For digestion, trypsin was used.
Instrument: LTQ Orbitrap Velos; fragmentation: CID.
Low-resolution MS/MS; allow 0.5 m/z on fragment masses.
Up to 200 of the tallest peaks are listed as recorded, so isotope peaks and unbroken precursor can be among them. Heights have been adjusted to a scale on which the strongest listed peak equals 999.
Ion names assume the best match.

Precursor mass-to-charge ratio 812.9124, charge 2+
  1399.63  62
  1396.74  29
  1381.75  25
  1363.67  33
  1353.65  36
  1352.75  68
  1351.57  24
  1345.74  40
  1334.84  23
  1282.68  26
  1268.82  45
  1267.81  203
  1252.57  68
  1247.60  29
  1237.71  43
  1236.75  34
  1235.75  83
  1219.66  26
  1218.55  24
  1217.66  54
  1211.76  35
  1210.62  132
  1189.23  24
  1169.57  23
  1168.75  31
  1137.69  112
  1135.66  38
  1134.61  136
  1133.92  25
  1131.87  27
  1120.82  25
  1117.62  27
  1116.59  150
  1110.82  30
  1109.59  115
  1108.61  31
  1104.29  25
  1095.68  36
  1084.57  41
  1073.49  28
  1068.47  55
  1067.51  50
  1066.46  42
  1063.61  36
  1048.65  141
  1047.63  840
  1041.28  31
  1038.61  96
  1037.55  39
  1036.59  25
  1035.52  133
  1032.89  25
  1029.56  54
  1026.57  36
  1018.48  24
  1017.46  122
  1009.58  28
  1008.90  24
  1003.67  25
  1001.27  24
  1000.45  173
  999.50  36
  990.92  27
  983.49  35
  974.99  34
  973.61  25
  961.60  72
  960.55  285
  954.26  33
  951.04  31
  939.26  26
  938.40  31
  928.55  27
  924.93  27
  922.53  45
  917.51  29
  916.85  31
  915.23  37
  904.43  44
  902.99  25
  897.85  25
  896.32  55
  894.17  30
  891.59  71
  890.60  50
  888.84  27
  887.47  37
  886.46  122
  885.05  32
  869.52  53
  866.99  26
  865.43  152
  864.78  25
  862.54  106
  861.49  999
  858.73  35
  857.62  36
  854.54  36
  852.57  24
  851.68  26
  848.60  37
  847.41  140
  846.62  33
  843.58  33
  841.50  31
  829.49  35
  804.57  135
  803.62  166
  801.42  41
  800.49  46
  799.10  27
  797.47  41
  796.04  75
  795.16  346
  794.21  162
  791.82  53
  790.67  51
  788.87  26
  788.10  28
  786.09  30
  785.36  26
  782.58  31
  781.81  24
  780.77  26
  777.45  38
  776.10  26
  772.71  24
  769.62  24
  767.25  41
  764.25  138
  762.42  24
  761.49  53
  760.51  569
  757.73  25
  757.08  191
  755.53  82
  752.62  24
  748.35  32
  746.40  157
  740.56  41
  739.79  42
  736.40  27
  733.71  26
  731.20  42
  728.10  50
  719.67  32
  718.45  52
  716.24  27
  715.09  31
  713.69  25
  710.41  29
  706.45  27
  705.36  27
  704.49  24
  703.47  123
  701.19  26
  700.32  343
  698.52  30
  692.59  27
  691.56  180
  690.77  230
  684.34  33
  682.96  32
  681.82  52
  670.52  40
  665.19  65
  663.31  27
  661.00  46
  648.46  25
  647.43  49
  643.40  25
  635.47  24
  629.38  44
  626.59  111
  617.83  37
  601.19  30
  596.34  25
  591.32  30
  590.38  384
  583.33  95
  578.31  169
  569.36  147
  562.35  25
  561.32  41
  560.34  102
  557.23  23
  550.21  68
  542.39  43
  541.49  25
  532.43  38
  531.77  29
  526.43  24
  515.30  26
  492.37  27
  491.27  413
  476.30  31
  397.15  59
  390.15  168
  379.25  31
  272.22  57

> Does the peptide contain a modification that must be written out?
No reportable modification.

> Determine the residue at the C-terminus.
It is arginine (R).

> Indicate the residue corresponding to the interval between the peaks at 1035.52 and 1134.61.
The residue mass of valine (V) is 99.07, which matches the gap of 99.09.

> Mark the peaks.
[(390.15, "y4"), (491.27, "y5"), (590.38, "y6"), (703.47, "y7"), (760.51, "y8"), (861.49, "y9"), (960.55, "y10"), (1047.63, "y11"), (1210.62, "y12"), (1267.81, "y13"), (578.31, "b5"), (764.25, "b7"), (865.43, "b8"), (922.53, "b9"), (1035.52, "b10"), (1134.61, "b11"), (1235.75, "b12"), (1363.67, "b14"), (1029.56, "y11-H2O"), (560.34, "b5-H2O"), (746.40, "b7-H2O"), (847.41, "b8-H2O"), (904.43, "b9-H2O"), (1017.46, "b10-H2O"), (1116.59, "b11-H2O"), (1217.66, "b12-H2O"), (1345.74, "b14-H2O"), (736.40, "a7"), (492.37, "y5 isotope"), (561.32, "b5-H2O isotope"), (591.32, "y6 isotope"), (704.49, "y7 isotope"), (761.49, "y8 isotope"), (848.60, "b8-H2O isotope"), (862.54, "y9 isotope"), (961.60, "y10 isotope"), (1018.48, "b10-H2O isotope"), (1036.59, "b10 isotope"), (1048.65, "y11 isotope"), (1117.62, "b11-H2O isotope"), (1135.66, "b11 isotope"), (1211.76, "y12 isotope"), (1218.55, "b12-H2O isotope"), (1236.75, "b12 isotope"), (1268.82, "y13 isotope")]

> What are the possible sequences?
EDIGYSVTGLVTGASR - very high

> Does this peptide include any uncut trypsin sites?
Count: 0.

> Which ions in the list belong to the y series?
y4, y5, y6, y7, y8, y9, y10, y11, y12 and y13.